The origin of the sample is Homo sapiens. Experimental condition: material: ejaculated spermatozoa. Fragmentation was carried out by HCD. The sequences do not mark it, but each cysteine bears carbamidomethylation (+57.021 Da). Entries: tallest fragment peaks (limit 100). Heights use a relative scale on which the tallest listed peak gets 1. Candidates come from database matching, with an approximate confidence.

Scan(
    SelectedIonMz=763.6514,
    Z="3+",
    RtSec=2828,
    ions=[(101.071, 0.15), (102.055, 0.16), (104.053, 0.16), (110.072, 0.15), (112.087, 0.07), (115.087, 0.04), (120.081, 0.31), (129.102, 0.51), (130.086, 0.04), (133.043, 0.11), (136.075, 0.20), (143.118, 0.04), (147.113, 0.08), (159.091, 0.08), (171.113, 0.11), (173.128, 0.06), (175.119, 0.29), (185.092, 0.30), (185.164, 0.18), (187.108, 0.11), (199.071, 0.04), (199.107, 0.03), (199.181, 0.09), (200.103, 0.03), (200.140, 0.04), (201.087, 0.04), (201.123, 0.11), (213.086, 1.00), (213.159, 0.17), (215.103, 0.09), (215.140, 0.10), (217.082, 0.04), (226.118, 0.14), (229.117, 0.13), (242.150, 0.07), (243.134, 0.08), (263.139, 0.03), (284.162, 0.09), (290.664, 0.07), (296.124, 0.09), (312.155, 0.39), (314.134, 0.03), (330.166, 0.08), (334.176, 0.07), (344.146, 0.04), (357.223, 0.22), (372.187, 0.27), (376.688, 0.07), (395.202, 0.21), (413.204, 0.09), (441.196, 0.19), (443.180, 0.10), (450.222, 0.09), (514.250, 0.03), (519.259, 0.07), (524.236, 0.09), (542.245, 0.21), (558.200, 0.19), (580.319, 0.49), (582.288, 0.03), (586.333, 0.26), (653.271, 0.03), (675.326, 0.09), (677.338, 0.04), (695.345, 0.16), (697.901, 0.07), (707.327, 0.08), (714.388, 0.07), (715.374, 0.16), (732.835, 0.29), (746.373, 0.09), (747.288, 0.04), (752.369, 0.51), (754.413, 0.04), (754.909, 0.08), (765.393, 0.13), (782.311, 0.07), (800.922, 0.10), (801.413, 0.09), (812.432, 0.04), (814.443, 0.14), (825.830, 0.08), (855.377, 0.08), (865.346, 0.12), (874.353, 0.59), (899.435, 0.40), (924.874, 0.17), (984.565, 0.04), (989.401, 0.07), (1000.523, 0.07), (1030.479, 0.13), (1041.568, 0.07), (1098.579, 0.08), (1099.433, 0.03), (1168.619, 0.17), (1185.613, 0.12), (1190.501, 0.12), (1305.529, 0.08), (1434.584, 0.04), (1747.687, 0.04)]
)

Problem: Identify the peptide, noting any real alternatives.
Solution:
1) PDVETPSEEDCMFGN[Deamidated]GKGYR 0.99

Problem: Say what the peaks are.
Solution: 213.086 -> b2, 874.353 -> y15^2, 752.369 -> y7, 580.319 -> y5, 899.435 -> y8, 312.155 -> b3, 120.081 -> F immonium, 185.092 -> a2, 175.119 -> y1, 395.202 -> y3, 542.245 -> b5, 136.075 -> Y immonium, 441.196 -> b4, 558.200 -> internal PSEED, 924.874 -> y16^2, 102.055 -> E immonium, 104.053 -> M immonium, 695.345 -> y6, 229.117 -> internal VE, 1030.479 -> y9, 1190.501 -> y10, 865.346 -> y15-H2O^2, 171.113 -> internal TP-CO, 133.043 -> C(cam) immonium, 187.108 -> internal DV-CO, 201.123 -> internal VE-CO, 443.180 -> internal PSEE, 413.204 -> a4, 215.103 -> internal DV, 524.236 -> b5-H2O, 450.222 -> y8^2, 284.162 -> a3, 296.124 -> internal PSE-H2O, 855.377 -> b8, 1305.529 -> y11, 330.166 -> internal VET, 825.830 -> y14^2, 376.688 -> y7^2, 290.664 -> y5^2, 112.087 -> R-NH3 immonium, 989.401 -> y17^2, 782.311 -> y13^2, 217.082 -> internal SE, 199.071 -> internal SE-H2O, 344.146 -> internal DVE, 1747.687 -> y15, 1434.584 -> y12, 1099.433 -> b10, 199.107 -> internal TP, 653.271 -> y11^2, 314.134 -> internal PSE, 514.250 -> a5

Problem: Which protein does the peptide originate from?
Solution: Plasminogen (PLG, P00747), residues 471 to 490.

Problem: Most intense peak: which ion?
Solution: m/z 213.086, ion b2, the first 2 residues (PD), charge 1+.

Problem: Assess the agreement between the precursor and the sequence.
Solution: The deviation from the calculated m/z of 763.6527 is -1.7 ppm.